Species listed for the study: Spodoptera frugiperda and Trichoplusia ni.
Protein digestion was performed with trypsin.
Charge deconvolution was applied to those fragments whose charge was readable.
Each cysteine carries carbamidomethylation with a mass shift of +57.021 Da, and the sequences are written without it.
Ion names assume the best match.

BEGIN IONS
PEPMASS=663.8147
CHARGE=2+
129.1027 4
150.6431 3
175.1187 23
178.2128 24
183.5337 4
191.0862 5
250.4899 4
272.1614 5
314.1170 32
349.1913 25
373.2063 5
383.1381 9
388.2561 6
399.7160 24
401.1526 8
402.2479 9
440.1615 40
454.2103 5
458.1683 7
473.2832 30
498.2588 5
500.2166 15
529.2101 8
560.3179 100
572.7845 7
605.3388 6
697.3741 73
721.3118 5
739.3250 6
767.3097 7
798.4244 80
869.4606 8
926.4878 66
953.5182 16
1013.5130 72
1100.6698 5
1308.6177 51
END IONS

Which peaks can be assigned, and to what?
175.1187 [y1]; 402.2479 [y4]; 473.2832 [y5]; 560.3179 [y6]; 697.3741 [y7]; 349.1913 [y7++]; 798.4244 [y8]; 399.7160 [y8++]; 869.4606 [y9]; 926.4878 [y10]; 1013.5130 [y11]; 572.7845 [y12++]; 314.1170 [b3]; 401.1526 [b4]; 458.1683 [b5]; 529.2101 [b6]; 767.3097 [b8]; 498.2588 [y11-H2O++]; 383.1381 [b4-H2O]; 440.1615 [b5-H2O]; 739.3250 [a8]

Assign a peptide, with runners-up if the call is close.
[Gln->pyro-Glu]-QAMSGATHSAGGLR, probability 0.99

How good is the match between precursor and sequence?
We calculate m/z 663.8146, so the error is +0.2 ppm.

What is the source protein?
DNA (cytosine-5)-methyltransferase (LOC113507949, A0A7E5X2L6, Trichoplusia ni), residues 1036 to 1049 (shared; other genes: 1).

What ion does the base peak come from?
It is y6 at m/z 560.3179: the last 6 residues (SAGGLR), charge 1+.

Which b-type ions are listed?
b3, b4, b5, b6 and b8.